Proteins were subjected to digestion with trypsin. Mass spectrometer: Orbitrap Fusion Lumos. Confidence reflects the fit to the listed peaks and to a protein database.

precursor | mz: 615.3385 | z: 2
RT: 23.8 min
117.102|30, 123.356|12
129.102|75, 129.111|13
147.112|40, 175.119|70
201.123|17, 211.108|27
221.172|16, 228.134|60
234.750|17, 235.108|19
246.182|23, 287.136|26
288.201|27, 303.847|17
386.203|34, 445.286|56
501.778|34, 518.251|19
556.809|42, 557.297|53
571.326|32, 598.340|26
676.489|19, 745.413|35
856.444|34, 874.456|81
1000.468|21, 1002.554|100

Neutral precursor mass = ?
A neutral mass of 1228.662 Da follows from (m/z − 1.00728) × 2.

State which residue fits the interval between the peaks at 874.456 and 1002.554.
A residue mass of 128.095, that of lysine (K), matches the observed gap of 128.098.

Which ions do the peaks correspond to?
y1 = 147.112; y2 = 246.182; y6 = 745.413; y7 = 874.456; y8 = 1002.554; y8 2+ = 501.778; b2 = 228.134; b7 = 856.444; y1-H2O = 129.102; y9-H2O 2+ = 556.809; y9-NH3 2+ = 557.297; b2-NH3 = 211.108; internal-QKE = 386.203

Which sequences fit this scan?
1. VQKEEELQVK	confident

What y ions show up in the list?
y1, y2, y6, y7 and y8.